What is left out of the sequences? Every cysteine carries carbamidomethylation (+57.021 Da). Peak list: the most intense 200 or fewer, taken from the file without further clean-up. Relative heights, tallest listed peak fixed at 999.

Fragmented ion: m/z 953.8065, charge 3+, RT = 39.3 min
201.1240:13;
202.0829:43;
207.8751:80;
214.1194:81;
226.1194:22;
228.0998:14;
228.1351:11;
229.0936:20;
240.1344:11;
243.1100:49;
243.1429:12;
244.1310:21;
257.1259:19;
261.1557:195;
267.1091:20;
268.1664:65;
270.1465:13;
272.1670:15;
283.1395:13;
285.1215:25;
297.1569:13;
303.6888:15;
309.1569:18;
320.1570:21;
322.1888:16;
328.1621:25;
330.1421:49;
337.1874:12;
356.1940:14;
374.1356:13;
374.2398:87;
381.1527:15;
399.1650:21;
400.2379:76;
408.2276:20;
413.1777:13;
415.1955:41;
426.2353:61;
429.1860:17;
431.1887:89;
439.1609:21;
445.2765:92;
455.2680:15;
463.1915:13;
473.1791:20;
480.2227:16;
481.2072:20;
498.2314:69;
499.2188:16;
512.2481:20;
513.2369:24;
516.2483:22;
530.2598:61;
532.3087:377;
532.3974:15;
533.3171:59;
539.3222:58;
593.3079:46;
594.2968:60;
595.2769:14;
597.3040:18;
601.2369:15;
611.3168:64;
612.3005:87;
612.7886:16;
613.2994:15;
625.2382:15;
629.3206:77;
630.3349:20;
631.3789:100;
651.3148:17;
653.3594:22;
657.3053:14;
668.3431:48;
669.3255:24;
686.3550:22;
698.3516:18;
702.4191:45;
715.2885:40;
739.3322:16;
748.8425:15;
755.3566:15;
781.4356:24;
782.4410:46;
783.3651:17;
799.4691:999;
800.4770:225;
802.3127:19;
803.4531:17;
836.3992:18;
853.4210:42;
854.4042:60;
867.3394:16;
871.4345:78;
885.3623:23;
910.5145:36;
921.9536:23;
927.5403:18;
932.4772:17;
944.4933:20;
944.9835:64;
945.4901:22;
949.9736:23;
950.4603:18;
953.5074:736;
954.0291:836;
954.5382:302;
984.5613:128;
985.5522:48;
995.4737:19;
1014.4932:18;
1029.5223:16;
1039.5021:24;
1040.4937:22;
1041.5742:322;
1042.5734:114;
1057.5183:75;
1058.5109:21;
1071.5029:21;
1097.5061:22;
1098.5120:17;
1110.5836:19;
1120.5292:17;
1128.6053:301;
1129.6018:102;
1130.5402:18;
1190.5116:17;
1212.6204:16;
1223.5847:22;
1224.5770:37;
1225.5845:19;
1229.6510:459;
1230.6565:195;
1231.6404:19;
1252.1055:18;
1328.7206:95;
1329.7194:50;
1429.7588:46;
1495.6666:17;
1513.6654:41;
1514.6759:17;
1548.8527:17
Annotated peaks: 261.1557 (y2), 374.2398 (y3), 445.2765 (y4), 532.3087 (y5), 631.3789 (y6), 702.4191 (y7), 799.4691 (y8), 400.2379 (y8 2+), 927.5403 (y9), 984.5613 (y10), 1041.5742 (y11), 1128.6053 (y12), 1229.6510 (y13), 1328.7206 (y14), 1429.7588 (y15), 214.1194 (b2), 328.1621 (b3), 415.1955 (b4), 516.2483 (b5), 629.3206 (b6), 686.3550 (b7), 871.4345 (b10), 1057.5183 (b11), 244.1310 (y2-NH3), 782.4410 (y8-NH3), 910.5145 (y9-NH3), 455.2680 (y9-H2O 2+), 1110.5836 (y12-H2O), 1212.6204 (y13-NH3), 498.2314 (b5-H2O), 499.2188 (b5-NH3), 611.3168 (b6-H2O), 612.3005 (b6-NH3), 668.3431 (b7-H2O), 669.3255 (b7-NH3), 783.3651 (b9-NH3), 853.4210 (b10-H2O), 854.4042 (b10-NH3), 1039.5021 (b11-H2O), 1097.5061 (b12-NH3), 1513.6654 (b16-H2O), 201.1240 (int. TV), 202.0829 (int. NS), 226.1194 (int. QP), 228.1351 (int. IN), 229.0936 (int. NN), 243.1100 (int. GGQ), 268.1664 (int. PAV), 283.1395 (int. GQP), 297.1569 (int. QPA), 330.1421 (int. SGGQ), 426.2353 (int. PAVSA), 473.1791 (int. WGDN), 539.3222 (int. PAVSAI), 533.3171 (y5 iso1), 613.2994 (b6-NH3 iso1), 800.4770 (y8 iso1), 1042.5734 (y11 iso1), 1098.5120 (b12-NH3 iso1), 1129.6018 (y12 iso1), 1230.6565 (y13 iso1), 1329.7194 (y14 iso1), 1514.6759 (b16-H2O iso1)
Possible identities:
* VNNSTLGGGAWGDNSTVTSGGQPAVSAINK 99%
Molecular formula: C119H191N37O45
Theoretical neutral mass: 2858.3795 Da
Precursor error: +6.4 ppm
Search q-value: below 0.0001
Order taken from the database: V1-N2, G8-A10, G12-S15, N29-K30

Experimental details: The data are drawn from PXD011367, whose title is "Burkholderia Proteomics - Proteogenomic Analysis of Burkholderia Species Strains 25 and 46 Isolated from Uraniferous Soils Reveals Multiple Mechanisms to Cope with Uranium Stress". In terms of species, the sample is from Burkholderia sp. H5.7(2011). The peptides result from digestion with trypsin. Note that the instrument was Q Exactive.